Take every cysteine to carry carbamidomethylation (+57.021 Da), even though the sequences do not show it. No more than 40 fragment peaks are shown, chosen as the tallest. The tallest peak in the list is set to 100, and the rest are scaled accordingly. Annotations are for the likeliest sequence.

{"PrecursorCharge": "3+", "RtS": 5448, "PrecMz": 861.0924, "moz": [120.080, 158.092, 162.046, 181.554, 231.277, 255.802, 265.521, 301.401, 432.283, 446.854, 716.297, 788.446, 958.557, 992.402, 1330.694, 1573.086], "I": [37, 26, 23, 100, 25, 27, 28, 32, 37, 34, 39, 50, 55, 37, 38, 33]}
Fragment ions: 120.080: F immonium, 432.283: y4, 788.446: y7, 958.557: y9, 1330.694: y12
Leading candidate: QETFDIGLEAFENEGIENITALK (confidence 0.60)

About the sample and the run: Sampled organism(s): Lepeophtheirus salmonis. Recorded for this sample: material: cement (egg string material); time: adult female; extract: SDS-PAGE gel band at 100 kDa. The digestion used trypsin. MS instrument: Orbitrap Eclipse | fragmentation: HCD.